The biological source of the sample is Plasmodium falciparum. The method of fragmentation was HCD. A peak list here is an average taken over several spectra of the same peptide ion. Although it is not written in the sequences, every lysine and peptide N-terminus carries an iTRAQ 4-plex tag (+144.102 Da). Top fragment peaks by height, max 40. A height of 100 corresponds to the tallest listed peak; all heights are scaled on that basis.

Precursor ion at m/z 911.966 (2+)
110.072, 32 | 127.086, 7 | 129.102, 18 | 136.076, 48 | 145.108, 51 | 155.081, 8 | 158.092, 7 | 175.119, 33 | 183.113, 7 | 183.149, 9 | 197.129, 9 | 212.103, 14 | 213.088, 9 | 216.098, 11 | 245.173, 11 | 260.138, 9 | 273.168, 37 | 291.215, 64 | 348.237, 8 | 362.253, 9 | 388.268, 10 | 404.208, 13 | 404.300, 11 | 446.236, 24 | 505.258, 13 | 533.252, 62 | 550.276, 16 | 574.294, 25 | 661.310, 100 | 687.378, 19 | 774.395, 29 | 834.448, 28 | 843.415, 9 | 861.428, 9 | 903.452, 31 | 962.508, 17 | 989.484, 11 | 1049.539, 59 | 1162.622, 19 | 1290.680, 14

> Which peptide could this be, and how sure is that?
#1 QMEQISQFLQAAER, probability 0.99

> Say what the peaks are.
175.119: y1, 446.236: y4, 574.294: y5, 687.378: y6, 834.448: y7, 962.508: y8, 1049.539: y9, 1162.622: y10, 1290.680: y11, 273.168: b1, 404.208: b2, 533.252: b3, 661.310: b4, 774.395: b5, 861.428: b6, 989.484: b7, 158.092: y1-NH3, 843.415: b6-H2O, 245.173: a1, 505.258: a3, 903.452: precursor-NH3 2+, 216.098: int. SQ, 145.108: intact tag

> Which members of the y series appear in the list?
y1, y4, y5, y6, y7, y8, y9, y10 and y11.